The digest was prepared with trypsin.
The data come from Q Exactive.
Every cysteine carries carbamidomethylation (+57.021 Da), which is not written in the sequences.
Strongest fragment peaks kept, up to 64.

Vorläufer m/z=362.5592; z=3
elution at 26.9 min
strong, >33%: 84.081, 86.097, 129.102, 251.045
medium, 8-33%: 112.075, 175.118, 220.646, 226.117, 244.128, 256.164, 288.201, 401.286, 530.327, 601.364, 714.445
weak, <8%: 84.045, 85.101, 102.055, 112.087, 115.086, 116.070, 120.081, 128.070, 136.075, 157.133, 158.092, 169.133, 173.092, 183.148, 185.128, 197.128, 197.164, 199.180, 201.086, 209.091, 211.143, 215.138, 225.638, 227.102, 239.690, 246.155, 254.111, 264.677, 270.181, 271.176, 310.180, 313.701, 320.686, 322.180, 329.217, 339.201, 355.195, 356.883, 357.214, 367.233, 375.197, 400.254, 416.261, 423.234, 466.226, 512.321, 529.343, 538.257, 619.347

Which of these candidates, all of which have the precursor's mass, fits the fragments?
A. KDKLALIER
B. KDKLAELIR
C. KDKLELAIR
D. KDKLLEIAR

B, peptide KDKLAELIR. Matches (b and y ions) = 5 for A, 7 for B, 5 for C and 5 for D.

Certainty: 99%
Assigned peaks: 84.045 (imm(E-H2O)); 84.081 (imm(K-NH3)); 86.097 (imm(L/I)); 102.055 (imm(E)); 112.087 (imm(R-NH3)); 158.092 (y1-NH3); 175.118 (y1); 226.117 (b2-H2O); 227.102 (b2-NH3); 244.128 (b2); 271.176 (y2-NH3); 288.201 (y2); 355.195 (b3-NH3); 356.883 (prec-NH3+++); 357.214 (internal DKL); 401.286 (y3); 512.321 (y4-H2O); 530.327 (y4); 601.364 (y5); 714.445 (y6)